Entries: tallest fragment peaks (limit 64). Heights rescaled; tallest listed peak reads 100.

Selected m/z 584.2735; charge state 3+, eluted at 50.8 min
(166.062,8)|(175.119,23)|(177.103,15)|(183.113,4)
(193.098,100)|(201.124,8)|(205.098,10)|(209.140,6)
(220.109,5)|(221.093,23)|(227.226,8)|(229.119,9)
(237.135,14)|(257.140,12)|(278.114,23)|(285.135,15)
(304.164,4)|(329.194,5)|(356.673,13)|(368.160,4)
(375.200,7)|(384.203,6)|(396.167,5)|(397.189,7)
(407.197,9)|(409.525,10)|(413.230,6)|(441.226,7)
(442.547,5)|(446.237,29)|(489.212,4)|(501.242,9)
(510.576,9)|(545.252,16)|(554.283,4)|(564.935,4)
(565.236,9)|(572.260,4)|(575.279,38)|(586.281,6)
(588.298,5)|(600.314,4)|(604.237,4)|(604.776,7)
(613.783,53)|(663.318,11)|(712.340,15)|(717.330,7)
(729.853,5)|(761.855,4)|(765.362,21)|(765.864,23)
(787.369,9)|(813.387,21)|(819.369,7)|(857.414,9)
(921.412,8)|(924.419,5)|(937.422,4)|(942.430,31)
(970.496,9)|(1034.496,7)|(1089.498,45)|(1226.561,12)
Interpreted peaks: y1 +R at 175.119 | y2 +E at 304.164 | y3 +A at 375.200 | y4 +A at 446.237 | y5 +E at 575.279 | y6 +H at 712.340 | y6++ at 356.673 | y7 +T at 813.387 | y7++ at 407.197 | y8 +E at 942.430 | y9 +F at 1089.498 | y9++ at 545.252 | y10 +H at 1226.561 | y10++ at 613.783 | y11++ +V at 663.318 | y13++ +GF at 765.362 | y13+++ at 510.576 | y14+++ +Y at 564.935 | b2 +GY at 221.093 | b3 +G at 278.114 | b8 at 937.422 | y8-H2O at 924.419 | y10-H2O++ at 604.776 | a2 at 193.098 | int. GF-CO at 177.103 | int. GF at 205.098 | int. VH-CO at 209.140 | int. VH at 237.135 | int. HF-CO at 257.140 | int. HF at 285.135 | int. YGF at 368.160 | int. FVH at 384.203 | int. GFVH at 441.226 | y13++ isotope at 765.864
Best hit: GYGFVHFETHEAAER isolated at M+1 (highly likely, 90%); or IDSTYHLEQVGDAM(ox)R (less likely, 5%)
Calculated monoisotopic mass: 1748.7907 Da | Share of listed intensity explained: 77% | Bonds covered: 14 of 14 | Residues the ladder does not order: none

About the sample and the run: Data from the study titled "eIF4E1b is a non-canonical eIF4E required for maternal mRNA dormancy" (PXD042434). The sample material stems from Danio rerio. The study asks how the germline-specific cap-binding protein eIF4E1b stores and represses maternal mRNAs in zebrafish. Interaction partners were identified by anti-GFP immunoprecipitation with mass spectrometry from oocytes and embryos expressing GFP-tagged eIF4E1b or eIF4E1c, with wild-type lysates as bead controls. TMT proteomics of embryo stages and proteomics of mutant gonads were also performed. Proteolysis was carried out with trypsin. Fragmentation type: HCD.